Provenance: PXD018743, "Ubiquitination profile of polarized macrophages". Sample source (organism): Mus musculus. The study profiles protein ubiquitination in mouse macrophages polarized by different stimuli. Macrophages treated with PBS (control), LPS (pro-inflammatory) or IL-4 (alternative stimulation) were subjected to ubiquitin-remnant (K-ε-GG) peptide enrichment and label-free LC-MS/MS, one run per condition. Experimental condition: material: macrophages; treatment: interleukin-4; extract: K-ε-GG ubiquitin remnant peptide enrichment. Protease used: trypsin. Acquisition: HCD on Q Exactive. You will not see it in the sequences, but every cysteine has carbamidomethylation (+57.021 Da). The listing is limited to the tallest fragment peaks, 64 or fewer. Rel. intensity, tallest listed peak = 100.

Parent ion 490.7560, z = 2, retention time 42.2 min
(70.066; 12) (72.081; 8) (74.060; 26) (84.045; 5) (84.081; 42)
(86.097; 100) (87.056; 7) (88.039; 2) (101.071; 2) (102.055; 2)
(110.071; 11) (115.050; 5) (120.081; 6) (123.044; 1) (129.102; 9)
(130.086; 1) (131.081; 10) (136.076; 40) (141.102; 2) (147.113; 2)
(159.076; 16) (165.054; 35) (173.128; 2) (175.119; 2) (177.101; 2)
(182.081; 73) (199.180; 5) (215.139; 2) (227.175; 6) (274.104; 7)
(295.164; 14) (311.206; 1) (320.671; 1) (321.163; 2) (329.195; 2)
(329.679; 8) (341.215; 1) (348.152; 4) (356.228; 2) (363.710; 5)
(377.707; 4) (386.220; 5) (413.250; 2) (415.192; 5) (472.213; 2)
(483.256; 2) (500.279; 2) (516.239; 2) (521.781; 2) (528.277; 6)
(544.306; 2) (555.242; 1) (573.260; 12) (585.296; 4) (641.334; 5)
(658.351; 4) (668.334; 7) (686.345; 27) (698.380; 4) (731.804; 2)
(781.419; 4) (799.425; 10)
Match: TGDGK[GG]ILY, very high
Modifications: a diglycine remnant of ubiquitin on K5
Intensity explained: 63%
Backbone bonds with an ion: 5 of 7
Protein: Myosin light polypeptide 6 (Myl6, Q60605)
Neutral mass: 979.497 Da
Cleavage: one end was not made by the enzyme
Order not fixed by the main ion series: T1-G2, G4-K5
Peaks accounted for: 182.081 y(1) +Y, 295.164 y(2) +L, 159.076 b(2) +TG, 274.104 b(3) +D, 573.260 b(5) +GK[GG], 686.345 b(6) +I, 799.425 b(7) +L, 668.334 b(6)-H2O, 781.419 b(7)-H2O, 74.060 a(1), 131.081 a(2), 658.351 a(6), 199.180 int(IL-CO), 227.175 int(IL), 356.228 int(K[GG]I), 413.250 int(GK[GG]I), 415.192 int(DGK[GG]), 472.213 int(GDGK[GG]), 528.277 int(DGK[GG]I), 86.097 imm(L/I), 88.039 imm(D), 136.076 imm(Y)